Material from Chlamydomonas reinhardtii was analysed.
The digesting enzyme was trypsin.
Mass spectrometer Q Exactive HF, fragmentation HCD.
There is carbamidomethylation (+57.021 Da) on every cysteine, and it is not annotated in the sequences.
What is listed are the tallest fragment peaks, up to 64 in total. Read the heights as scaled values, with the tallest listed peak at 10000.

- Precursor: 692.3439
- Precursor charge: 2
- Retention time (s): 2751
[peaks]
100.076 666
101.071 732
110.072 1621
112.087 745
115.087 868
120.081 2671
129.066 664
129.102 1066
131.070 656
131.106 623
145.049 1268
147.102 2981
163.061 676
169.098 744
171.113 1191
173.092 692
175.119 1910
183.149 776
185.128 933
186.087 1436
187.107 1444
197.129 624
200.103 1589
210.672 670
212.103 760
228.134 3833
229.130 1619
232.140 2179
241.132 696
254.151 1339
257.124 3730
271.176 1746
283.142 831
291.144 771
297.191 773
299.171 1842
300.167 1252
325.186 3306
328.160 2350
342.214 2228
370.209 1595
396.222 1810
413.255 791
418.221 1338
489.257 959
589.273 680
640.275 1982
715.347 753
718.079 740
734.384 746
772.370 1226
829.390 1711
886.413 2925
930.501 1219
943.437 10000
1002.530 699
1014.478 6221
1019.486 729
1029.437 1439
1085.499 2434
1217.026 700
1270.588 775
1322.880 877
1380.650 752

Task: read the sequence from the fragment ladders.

The precursor is at m/z 692.3439, its charge is 2+, and its neutral mass is 1382.673 Da.

From the C-terminus, the y series, with water plus one proton (19.018) as its origin:
y1 175.119: +156.101 = R
y2 232.140: +57.021 = G
y3 418.221: +186.081 = W
y4 489.257: +71.036 = A
y6 715.347: +226.090 = possibly E + P
y7 772.370: +57.023 = G
y8 829.390: +57.020 = G
y9 886.413: +57.023 = G
y10 943.437: +57.024 = G
y11 1014.478: +71.041 = A
y12 1085.499: +71.021 = A
y? 1270.588: +185.089 = possibly A + N, or G + Q
Step from the last y ion to MH+: 113.09 = L/I

b series, read from the N-terminus, starting from a proton (1.007):
b2 171.113: +170.106 = possibly A + V, or G + L/I
b3 228.134: +57.021 = G
b4 299.171: +71.037 = A
b5 370.209: +71.038 = A

Across the two ladders, b 171.113 to the complement of y 1270.588: 57.01 = G

Together the steps give LGGAAAGGGG[gap 226.090]AWGR, with each open stretch written as its mass. Mass does not tell L from I, so L stands for either.

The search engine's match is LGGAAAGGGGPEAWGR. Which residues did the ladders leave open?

- PE: calculated 226.095, observed 226.090
The peptide's calculated mass is 1382.669 Da.

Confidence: 99%
Peak annotations:
y1	175.119
y2	232.140
y3	418.221
y4	489.257
y6	715.347
y7	772.370
y8	829.390
y9	886.413
y10	943.437
y11	1014.478
y12	1085.499
y15	1270.588
b2	171.113
b3	228.134
b4	299.171
b5	370.209
a4	271.176
a5	342.214
internal GA-CO	101.071
internal GA	129.066
internal GGA	186.087
internal GAA	200.103
internal GGP	212.103
internal GGAA	257.124
immonium R-NH3	112.087